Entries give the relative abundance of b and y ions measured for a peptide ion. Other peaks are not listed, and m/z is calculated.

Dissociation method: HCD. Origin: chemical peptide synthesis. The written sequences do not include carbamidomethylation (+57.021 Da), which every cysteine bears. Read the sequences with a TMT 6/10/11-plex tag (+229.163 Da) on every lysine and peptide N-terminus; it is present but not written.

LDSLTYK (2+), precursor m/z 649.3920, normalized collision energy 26
343.254	41 b1
376.276	37 y1
458.281	100 b2
478.269	10 y6^2+
539.339	27 y2
545.313	16 b3
658.397	25 b4
753.471	18 y4
759.445	19 b5
840.503	95 y5
922.508	17 b6
955.530	52 y6

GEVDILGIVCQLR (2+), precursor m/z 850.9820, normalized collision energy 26
175.119	27 y1
287.192	6 b1
288.203	3 y2
416.234	27 b2
515.303	20 b3
576.292	7 y4
630.330	100 b4
643.368	1 y11^2+
675.361	13 y5
743.414	24 b5
788.445	5 y6
845.466	30 y7
856.498	26 b6
913.519	15 b7
958.550	21 y8
1026.603	21 b8
1071.634	54 y9
1125.672	13 b9
1186.661	14 y10
1285.730	14 y11
1413.761	4 b11
1414.772	6 y12
1526.845	7 b12

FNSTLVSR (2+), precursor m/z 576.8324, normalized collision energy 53
175.119	100 y1
262.151	23 y2
288.179	4 y5^2+
361.219	16 y3
377.239	59 b1
474.303	11 y4
491.282	71 b2
575.351	5 y5
578.314	65 b3
679.361	50 b4
776.426	5 y7
792.445	6 b5

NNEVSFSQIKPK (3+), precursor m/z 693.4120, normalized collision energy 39
344.213	12 b1
376.276	21 y1
415.797	9 y3^2+
458.256	8 b2
472.339	12 y4^2+
473.328	100 y2
536.368	4 y5^2+
579.884	5 y6^2+
587.299	28 b3
653.418	3 y7^2+
686.367	20 b4
696.934	13 y8^2+
746.469	4 y9^2+
773.399	11 b5
803.454	19 b10^2+
830.586	12 y3
868.011	4 y11^2+
943.670	3 y4
1007.500	10 b7
1135.558	10 b8
1158.761	3 y6
1248.642	7 b9
1392.861	3 y8

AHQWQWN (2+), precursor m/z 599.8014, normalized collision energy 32
133.061	3 y1
301.207	7 b1
319.140	11 y2
376.706	38 b4^2+
438.266	30 b2
440.735	100 b5^2+
447.199	2 y3
533.775	12 b6^2+
566.325	46 b3
752.404	19 b4
880.463	18 b5

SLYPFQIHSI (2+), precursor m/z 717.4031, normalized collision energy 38
110.071	78 Imm-H
219.134	3 y2
317.202	8 b1
356.193	23 y3
430.286	27 b2
469.277	1 y4
593.350	100 b3
608.340	3 b8^2+
651.856	3 b9^2+
690.402	4 b4
837.471	29 b5
841.457	2 y7
965.529	47 b6
1078.613	17 b7

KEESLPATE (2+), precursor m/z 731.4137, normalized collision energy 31
148.060	3 y1
249.108	24 y2
320.145	3 y3
417.198	55 y4
466.776	30 b4^2+
523.318	100 b5^2+
530.282	4 y5
571.845	30 b6^2+
587.428	5 b1
607.363	96 b7^2+
657.887	49 b8^2+
845.513	11 b3
932.545	36 b4
1045.629	97 b5
1213.719	14 b7

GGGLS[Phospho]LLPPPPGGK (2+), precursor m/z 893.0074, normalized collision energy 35
287.192	4 b1
344.213	3 b2
376.276	42 y1
401.235	6 b3
433.297	7 y2
439.768	14 y7^2+
490.319	4 y3
514.319	14 b4
587.371	20 y4
684.424	76 y5
721.404	4 y12^2+
781.477	60 y6
878.530	100 y7
907.485	16 b7
991.614	4 y8
1441.802	2 y12

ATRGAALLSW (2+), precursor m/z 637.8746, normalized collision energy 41
205.097	100 y1
292.129	78 y2
301.207	16 b1
343.711	13 b5^2+
379.230	76 b6^2+
402.255	11 b2
435.772	93 b7^2+
492.314	40 b8^2+
535.830	18 b9^2+
558.356	11 b3
615.378	4 b4
686.415	20 b5
757.452	62 b6
870.536	73 b7
873.494	2 y8
974.542	5 y9
983.620	11 b8
1070.652	5 b9

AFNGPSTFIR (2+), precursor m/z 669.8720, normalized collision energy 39
175.119	100 y1
288.203	8 y2
301.207	72 b1
435.271	4 y3
448.276	32 b2
536.319	8 y4
562.319	40 b3
619.340	56 b4
623.351	8 y5
720.404	16 y6
777.425	32 y7
803.425	20 b6
891.468	28 y8
904.473	36 b7
1038.537	40 y9
1051.541	24 b8
1164.625	20 b9

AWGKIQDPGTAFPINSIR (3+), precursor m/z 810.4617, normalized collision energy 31
175.119	6 y1
301.207	4 b1
375.235	1 y3
451.287	3 b4^2+
487.287	2 b2
507.829	4 b5^2+
571.858	7 b6^2+
586.825	1 y11^2+
629.371	100 b7^2+
699.415	5 y6
706.409	2 b9^2+
756.932	5 b10^2+
792.451	7 b11^2+
846.483	3 y7
865.985	6 b12^2+
917.520	2 y8
971.054	1 b14^2+
972.049	2 y16^2+
1018.568	1 y9
1065.089	3 y17^2+
1075.589	2 y10
1128.133	3 b17^2+
1172.642	47 y11
1257.736	2 b7
1287.669	2 y12

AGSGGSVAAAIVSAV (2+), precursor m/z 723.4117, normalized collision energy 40
118.086	5 y1
189.123	10 y2
276.155	5 y3
301.207	5 b1
358.229	3 b2
445.261	5 b3
502.282	5 b4
559.304	10 b5
646.336	72 b6
745.404	59 b7
816.441	62 b8
887.478	62 b9
958.516	100 b10
1071.600	8 b11

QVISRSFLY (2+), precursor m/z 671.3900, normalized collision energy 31
182.081	14 y1
295.165	18 y2
358.229	56 b1
407.261	36 b5^2+
450.777	20 b6^2+
457.297	36 b2
524.311	51 b7^2+
570.381	45 b3
580.853	100 b8^2+
657.413	16 b4
685.367	6 y5
772.399	20 y6
885.483	41 y7
984.551	72 y8
1047.615	10 b7
1160.699	3 b8